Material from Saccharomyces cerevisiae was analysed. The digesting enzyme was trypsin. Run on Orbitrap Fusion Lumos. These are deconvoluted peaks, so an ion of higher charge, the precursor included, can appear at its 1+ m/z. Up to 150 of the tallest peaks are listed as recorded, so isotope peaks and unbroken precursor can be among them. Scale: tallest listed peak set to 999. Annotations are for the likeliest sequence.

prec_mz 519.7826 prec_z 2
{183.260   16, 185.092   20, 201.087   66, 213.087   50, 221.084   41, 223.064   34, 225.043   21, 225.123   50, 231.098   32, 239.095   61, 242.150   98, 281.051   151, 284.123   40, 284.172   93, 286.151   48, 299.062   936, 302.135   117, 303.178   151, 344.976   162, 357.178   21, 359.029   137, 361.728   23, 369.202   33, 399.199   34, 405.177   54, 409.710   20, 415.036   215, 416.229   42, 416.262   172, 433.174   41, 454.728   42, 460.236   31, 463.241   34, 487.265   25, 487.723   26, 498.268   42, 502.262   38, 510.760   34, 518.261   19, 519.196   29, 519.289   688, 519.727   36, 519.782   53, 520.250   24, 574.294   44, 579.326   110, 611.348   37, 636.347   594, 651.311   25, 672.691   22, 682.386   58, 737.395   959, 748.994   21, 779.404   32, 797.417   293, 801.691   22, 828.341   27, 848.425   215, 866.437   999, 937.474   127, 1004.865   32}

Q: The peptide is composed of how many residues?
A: Its length is 9 residues.

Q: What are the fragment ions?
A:
284.172  y2 +HK
399.199  y3 +D
498.268  y4 +V
611.348  y5 +I
682.386  y6 +A
797.417  y7 +D
463.241  y8^2 +Q
242.150  b2 +LQ
357.178  b3 +D
779.404  y7-H2O
454.728  y8-NH3^2
225.123  b2-NH3
519.782  p^2

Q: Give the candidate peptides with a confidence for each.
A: LQDAIVDHK
Confidence in the match: very strong, 99%
Alternatives: none in contention

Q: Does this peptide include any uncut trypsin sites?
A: No site was missed.